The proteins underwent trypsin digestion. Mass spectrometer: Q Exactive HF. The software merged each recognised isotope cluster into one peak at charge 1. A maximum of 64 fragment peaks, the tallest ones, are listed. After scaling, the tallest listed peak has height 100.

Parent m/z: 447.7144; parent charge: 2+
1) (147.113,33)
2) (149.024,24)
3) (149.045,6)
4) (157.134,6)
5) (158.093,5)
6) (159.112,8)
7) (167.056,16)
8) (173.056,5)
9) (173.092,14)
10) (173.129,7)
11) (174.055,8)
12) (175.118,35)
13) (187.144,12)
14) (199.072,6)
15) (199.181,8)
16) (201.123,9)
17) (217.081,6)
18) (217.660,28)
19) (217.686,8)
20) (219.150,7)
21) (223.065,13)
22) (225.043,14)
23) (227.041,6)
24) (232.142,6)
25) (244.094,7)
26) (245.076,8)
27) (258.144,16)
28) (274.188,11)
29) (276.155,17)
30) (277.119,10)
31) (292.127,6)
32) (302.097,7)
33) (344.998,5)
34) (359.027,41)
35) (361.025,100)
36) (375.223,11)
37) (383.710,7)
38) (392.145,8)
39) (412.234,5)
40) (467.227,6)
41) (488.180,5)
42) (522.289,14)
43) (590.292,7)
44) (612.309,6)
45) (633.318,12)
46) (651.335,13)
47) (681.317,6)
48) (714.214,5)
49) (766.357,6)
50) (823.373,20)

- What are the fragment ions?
  y1 (147.113); b3 (244.094); y2-18 (258.144); y2 (276.155); internal GDE (302.097); y3 (375.223); internal DEF (392.145); y4 (522.289); y5-18 (633.318); y5 (651.335); y6 (766.357); y7 (823.373)

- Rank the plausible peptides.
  {"AGDEFVEK": 0.99}

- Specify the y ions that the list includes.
  y1, y2, y3, y4, y5, y6 and y7.

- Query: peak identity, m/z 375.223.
  The signal at m/z 375.223 corresponds to y3, namely the last 3 residues (VEK), charge 1+.

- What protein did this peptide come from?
  Hydroxyacyl-coenzyme A dehydrogenase, mitochondrial (HADH, Q16836), residues 88 to 95.

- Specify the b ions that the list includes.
  b3.